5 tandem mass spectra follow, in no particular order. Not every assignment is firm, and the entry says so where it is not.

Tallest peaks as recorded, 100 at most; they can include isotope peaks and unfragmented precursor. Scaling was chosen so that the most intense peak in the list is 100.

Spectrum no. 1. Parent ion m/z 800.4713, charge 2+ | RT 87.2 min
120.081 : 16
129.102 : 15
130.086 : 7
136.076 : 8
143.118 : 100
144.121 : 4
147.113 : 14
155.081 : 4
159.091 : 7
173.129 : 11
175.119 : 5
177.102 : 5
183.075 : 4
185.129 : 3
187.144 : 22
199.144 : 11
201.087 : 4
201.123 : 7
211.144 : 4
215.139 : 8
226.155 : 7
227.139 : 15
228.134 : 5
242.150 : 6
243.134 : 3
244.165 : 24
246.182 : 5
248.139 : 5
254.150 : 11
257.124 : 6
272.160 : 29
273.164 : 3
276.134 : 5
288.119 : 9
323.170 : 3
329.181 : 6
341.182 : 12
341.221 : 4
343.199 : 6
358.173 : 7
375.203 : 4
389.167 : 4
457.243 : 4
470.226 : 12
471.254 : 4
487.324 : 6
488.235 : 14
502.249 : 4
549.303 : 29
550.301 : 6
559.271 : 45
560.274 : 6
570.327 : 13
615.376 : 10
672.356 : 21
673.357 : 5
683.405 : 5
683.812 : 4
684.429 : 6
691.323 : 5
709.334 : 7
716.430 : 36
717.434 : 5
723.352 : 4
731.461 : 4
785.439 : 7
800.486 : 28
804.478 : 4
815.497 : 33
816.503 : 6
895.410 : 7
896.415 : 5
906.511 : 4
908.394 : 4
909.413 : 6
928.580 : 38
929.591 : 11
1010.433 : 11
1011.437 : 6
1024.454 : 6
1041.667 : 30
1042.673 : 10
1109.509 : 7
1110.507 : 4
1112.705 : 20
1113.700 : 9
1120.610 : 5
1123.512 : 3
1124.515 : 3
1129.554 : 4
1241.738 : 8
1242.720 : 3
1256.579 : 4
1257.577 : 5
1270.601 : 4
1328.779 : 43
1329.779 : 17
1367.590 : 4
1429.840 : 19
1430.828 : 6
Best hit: (+57.02)-ITSEALLVTQQLVK, probability 75%
Marked peaks: 147.113 = y1, 246.182 = y2, 487.324 = y4, 615.376 = y5, 716.430 = y6, 815.497 = y7, 928.580 = y8, 1041.667 = y9, 1112.705 = y10, 1241.738 = y11, 1328.779 = y12, 272.160 = b2, 488.235 = b4, 559.271 = b5, 672.356 = b6, 785.439 = b7, 129.102 = y1-H2O, 130.086 = y1-NH3, 254.150 = b2-H2O, 341.182 = b3-H2O, 470.226 = b4-H2O, 143.118 = a1, 244.165 = a2, 173.129 = internal VT-CO, 183.075 = internal EA-H2O, 185.129 = internal AL, 201.087 = internal EA, 201.123 = internal VT, 242.150 = internal QL, 257.124 = internal QQ, 288.119 = internal SEA, 329.181 = internal VTQ, 358.173 = internal TQQ, 389.167 = internal TSEA, 457.243 = internal VTQQ, 471.254 = internal TQQL, 144.121 = a1 13C, 273.164 = b2 13C, 560.274 = b5 13C, 673.357 = b6 13C, 717.434 = y6 13C, 816.503 = y7 13C, 929.591 = y8 13C, 1042.673 = y9 13C, 1113.700 = y10 13C, 1329.779 = y12 13C

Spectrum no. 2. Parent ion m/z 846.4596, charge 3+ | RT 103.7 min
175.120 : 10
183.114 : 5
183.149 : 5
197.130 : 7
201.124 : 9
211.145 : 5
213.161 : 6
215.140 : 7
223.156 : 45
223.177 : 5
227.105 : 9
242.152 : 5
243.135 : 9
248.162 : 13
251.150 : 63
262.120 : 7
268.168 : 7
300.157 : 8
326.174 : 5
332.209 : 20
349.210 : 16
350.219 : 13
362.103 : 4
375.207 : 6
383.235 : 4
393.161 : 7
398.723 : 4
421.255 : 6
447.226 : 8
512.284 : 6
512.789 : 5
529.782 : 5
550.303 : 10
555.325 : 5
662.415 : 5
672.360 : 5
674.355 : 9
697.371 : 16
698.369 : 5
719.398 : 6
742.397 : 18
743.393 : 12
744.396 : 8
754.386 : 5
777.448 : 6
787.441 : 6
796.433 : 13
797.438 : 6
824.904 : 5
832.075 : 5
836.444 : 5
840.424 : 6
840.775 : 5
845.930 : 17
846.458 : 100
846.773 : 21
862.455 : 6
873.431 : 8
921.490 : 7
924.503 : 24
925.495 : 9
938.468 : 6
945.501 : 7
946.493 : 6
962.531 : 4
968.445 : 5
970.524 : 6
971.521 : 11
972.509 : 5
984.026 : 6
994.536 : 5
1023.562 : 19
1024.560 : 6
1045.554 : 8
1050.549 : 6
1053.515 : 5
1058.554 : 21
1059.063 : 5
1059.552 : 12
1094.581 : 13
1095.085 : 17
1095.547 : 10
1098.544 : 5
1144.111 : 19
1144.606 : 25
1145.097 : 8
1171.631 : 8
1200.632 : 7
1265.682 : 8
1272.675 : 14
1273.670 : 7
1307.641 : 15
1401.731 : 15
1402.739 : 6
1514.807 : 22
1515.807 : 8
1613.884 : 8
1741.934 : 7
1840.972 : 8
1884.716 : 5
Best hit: HLVAEFVQVLETLSH(+57.02)DTLVTTK, probability 85%
PTMs: carbamidomethylation on H15
Elemental formula: C114H185N29O36
Explained intensity: 69%
Protein: CCAAT/enhancer-binding protein zeta (CEBPZ, Q03701)
Protein positions: 341-362
Residues whose order the peaks leave open: T17-L18, T21-K22
Marked peaks: 248.162 = y2, 349.210 = y3, 662.415 = y6, 777.448 = y7, 971.521 = y8, 1058.554 = y9, 529.782 = y9++, 1171.631 = y10, 1272.675 = y11, 1401.731 = y12, 1514.807 = y13, 1613.884 = y14, 1741.934 = y15, 1840.972 = y16, 994.536 = y17++, 1094.581 = y19++, 1144.111 = y20++, 1200.632 = y21++, 251.150 = b2, 350.219 = b3, 421.255 = b4, 550.303 = b5, 697.371 = b6, 796.433 = b7, 398.723 = b7++, 924.503 = b8, 1023.562 = b9, 512.284 = b9++, 1265.682 = b11, 938.468 = b16++, 1045.554 = b18++, 862.455 = y15-H2O++, 1050.549 = y18-NH3++, 332.209 = b3-H2O, 223.156 = a2, 840.775 = precursor-NH3+++, 846.458 = precursor+++, 183.114 = internal LS-H2O, 197.130 = internal TL-H2O, 201.124 = internal LS, 213.161 = internal LV, 215.140 = internal TL, 243.135 = internal LE, 300.157 = internal VAE, 447.226 = internal VAEF, 512.789 = b9++ 13C, 698.369 = b6 13C, 797.438 = b7 13C, 1024.560 = b9 13C, 1059.552 = y9 13C, 1095.085 = y19++ 13C, 1144.606 = y20++ 13C, 1273.670 = y11 13C, 1402.739 = y12 13C, 1515.807 = y13 13C

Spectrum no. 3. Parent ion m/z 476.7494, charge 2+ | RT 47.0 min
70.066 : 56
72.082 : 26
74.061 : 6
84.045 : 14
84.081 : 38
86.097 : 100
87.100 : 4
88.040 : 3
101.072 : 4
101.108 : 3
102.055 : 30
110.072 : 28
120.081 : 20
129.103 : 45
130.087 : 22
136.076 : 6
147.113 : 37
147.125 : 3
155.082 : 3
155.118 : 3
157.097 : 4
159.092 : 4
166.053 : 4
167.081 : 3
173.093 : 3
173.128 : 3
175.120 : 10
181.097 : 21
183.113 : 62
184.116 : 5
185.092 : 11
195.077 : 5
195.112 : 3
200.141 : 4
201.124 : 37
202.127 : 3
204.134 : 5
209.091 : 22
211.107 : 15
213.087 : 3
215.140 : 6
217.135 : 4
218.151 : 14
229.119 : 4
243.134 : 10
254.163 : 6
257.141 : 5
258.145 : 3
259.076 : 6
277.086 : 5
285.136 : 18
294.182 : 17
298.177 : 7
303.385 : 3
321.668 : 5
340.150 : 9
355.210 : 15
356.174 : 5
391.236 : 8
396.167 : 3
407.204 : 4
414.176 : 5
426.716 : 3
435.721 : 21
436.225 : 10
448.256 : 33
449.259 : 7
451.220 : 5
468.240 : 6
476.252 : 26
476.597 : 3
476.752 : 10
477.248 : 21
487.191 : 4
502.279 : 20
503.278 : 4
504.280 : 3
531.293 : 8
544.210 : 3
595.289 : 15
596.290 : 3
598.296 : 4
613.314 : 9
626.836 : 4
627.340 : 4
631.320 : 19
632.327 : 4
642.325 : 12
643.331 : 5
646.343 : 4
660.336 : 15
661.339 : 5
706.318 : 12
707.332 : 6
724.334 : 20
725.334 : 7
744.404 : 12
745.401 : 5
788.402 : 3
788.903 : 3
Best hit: (-18.01)-EPLEFHAK, probability 75%
Marked peaks: 147.113 = y1, 218.151 = y2, 355.210 = y3, 502.279 = y4, 631.320 = y5, 744.404 = y6, 209.091 = b2, 451.220 = b4, 598.296 = b5, 129.103 = y1-H2O, 130.087 = y1-NH3, 200.141 = y2-H2O, 201.124 = y2-NH3, 613.314 = y5-H2O, 84.045 = a1, 181.097 = a2, 294.182 = a3, 468.240 = precursor-NH3++, 476.752 = precursor++, 215.140 = internal LE-CO, 243.134 = internal LE, 257.141 = internal FH-CO, 285.136 = internal FH, 356.174 = internal FHA, 396.167 = internal EFH-H2O, 414.176 = internal EFH, 70.066 = immonium P, 84.081 = immonium K-NH3, 86.097 = immonium L/I, 101.108 = immonium K, 102.055 = immonium E, 110.072 = immonium H, 120.081 = immonium F, 87.100 = immonium L/I 13C, 202.127 = y2-NH3 13C, 503.278 = y4 13C, 504.280 = y4 13C2, 632.327 = y5 13C, 745.401 = y6 13C

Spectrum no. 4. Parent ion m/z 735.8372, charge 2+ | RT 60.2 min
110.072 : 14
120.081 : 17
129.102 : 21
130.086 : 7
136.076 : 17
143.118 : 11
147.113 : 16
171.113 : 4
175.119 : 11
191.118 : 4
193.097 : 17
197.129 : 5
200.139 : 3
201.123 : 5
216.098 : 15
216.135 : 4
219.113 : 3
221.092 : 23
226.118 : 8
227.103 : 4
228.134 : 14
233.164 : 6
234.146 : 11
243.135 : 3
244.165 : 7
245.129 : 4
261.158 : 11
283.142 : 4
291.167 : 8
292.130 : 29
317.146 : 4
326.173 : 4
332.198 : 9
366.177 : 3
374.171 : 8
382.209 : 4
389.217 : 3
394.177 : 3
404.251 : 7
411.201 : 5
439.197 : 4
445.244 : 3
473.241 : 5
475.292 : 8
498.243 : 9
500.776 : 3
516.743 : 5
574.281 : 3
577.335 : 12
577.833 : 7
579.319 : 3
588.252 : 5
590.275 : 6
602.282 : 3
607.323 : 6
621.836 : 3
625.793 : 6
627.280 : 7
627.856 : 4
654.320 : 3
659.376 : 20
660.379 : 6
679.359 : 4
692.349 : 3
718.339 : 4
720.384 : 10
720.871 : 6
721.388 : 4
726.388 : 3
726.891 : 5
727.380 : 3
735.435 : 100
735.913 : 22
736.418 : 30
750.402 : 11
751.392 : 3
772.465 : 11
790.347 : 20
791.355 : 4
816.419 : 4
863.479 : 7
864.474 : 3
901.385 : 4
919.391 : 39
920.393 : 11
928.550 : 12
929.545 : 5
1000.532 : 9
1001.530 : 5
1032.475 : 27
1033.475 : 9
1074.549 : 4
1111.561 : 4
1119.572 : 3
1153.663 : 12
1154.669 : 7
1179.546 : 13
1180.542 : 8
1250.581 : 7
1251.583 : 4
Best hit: GYAFIEYEH(+57.02)ER, probability 50%; else GYAFIEYEHE(+57.02)R, probability 25%
Marked peaks (best match): 175.119 = y1, 498.243 = y3, 627.280 = y4, 790.347 = y5, 919.391 = y6, 1032.475 = y7, 516.743 = y7++, 1179.546 = y8, 590.275 = y8++, 1250.581 = y9, 625.793 = y9++, 221.092 = b2, 292.130 = b3, 439.197 = b4, 901.385 = y6-H2O, 193.097 = a2, 411.201 = a4, 332.198 = internal AFI, 110.072 = immonium H, 120.081 = immonium F, 136.076 = immonium Y, 791.355 = y5 13C, 920.393 = y6 13C, 1033.475 = y7 13C, 1180.542 = y8 13C, 1251.583 = y9 13C

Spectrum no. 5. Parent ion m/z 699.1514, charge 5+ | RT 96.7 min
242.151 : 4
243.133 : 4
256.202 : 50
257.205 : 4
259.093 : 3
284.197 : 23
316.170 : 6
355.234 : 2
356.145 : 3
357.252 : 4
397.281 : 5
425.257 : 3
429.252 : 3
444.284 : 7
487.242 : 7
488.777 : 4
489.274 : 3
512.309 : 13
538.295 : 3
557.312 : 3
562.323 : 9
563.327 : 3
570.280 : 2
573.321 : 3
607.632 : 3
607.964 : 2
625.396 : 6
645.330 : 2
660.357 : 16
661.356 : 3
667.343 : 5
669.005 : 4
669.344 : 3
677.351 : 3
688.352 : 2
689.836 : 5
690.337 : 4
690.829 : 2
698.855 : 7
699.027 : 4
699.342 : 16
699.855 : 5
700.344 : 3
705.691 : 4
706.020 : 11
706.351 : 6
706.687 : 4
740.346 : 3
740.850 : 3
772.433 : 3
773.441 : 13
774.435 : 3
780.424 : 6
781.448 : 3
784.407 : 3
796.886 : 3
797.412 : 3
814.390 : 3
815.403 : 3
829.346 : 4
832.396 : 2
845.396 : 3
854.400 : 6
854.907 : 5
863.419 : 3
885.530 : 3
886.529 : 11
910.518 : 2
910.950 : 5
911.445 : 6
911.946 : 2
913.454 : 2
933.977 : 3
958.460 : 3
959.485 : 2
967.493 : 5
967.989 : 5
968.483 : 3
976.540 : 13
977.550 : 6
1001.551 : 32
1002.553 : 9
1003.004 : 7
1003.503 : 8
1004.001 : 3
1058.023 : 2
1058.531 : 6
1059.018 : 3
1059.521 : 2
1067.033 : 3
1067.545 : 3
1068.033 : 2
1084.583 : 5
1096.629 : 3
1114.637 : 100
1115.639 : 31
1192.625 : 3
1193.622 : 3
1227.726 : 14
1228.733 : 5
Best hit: MALIQMGSVEEAVQALIDLHNHDLGEN(+0.98)HHLR, probability 98%
PTMs: deamidation on N27
Elemental formula: C149H239N45O48S2
Explained intensity: 22%
Protein: Polypyrimidine tract-binding protein 1 (PTBP1, P26599)
Protein positions: 519-549
Residues whose order the peaks leave open: M1-L3, G7-S8, V9-V13, H20-L24, G25-E26, H29-R31
Marked peaks: 425.257 = y3, 562.323 = y4, 677.351 = y5, 863.419 = y7, 740.346 = y12++, 796.886 = y13++, 854.400 = y14++, 910.950 = y15++, 607.632 = y15+++, 967.493 = y16++, 645.330 = y16+++, 1003.004 = y17++, 669.005 = y17+++, 1067.033 = y18++, 316.170 = b3, 429.252 = b4, 557.312 = b5, 688.352 = b6, 832.396 = b8, 845.396 = y7-H2O, 1058.023 = y18-H2O++, 1058.531 = y18-NH3++, 814.390 = b8-H2O, 913.454 = b9-H2O, 660.357 = a6, 563.327 = y4 13C, 607.964 = y15+++ 13C, 661.356 = a6 13C, 669.344 = y17+++ 13C, 740.850 = y12++ 13C, 854.907 = y14++ 13C, 911.445 = y15++ 13C, 911.946 = y15++ 13C2, 967.989 = y16++ 13C, 968.483 = y16++ 13C2, 1003.503 = y17++ 13C, 1004.001 = y17++ 13C2

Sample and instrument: organism=Homo sapiens. The study examines how H3.3K27M oncohistones drive CREB5/ID1 expression to sustain stem-like states in diffuse intrinsic pontine glioma (DIPG) cells, and how CREB5 works with the chromatin remodeler BRG1. This dataset is an anti-Flag immunoprecipitation mass spectrometry experiment in DIPG cells, comparing a Flag-tagged bait with an empty vector control. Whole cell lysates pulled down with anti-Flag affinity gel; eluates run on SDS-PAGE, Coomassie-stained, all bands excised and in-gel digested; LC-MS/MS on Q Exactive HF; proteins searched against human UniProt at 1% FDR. Recorded for this sample: material: cells; extract: anti-Flag immunoprecipitation. Enzyme used for proteolysis: trypsin. Fragmentation by HCD; spectra measured on Q Exactive HF.